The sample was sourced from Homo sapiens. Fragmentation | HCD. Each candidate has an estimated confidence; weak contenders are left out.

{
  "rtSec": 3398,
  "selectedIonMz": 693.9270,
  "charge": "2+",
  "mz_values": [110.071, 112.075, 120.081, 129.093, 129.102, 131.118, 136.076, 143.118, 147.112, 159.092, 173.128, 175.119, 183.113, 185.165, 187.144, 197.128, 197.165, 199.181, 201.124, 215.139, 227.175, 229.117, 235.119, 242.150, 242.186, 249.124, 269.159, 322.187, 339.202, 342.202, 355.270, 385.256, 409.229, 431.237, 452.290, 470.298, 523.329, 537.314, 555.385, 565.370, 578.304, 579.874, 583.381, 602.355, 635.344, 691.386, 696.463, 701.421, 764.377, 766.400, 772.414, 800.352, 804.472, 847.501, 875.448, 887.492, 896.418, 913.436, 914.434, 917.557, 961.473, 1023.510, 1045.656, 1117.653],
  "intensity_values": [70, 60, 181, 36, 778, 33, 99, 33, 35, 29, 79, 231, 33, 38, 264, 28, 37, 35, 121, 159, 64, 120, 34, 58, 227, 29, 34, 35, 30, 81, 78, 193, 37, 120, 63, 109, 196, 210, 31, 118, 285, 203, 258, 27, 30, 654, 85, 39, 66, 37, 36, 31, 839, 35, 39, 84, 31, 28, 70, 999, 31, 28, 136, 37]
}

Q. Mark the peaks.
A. y1 +R 175.119, y3 +QQ 431.237, y4 +F 578.304, y5 +I 691.386, y6 +I 804.472, y7 +L 917.557, y8 +K 1045.656, y8²⁺ 523.329, y9²⁺ +L 579.874, b2 +LD 229.117, b3 +L 342.202, b4 +K 470.298, b5 +L 583.381, b6 +I 696.463, b4-H2O 452.290, b5-H2O 565.370, a2 201.124, a5 555.385, int. LI-CO 199.181, int. LI 227.175, int. LK 242.186, int. LKL 355.270, imm(F) 120.081

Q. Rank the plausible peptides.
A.
  LDLKLIIFQQR (prob. 0.99)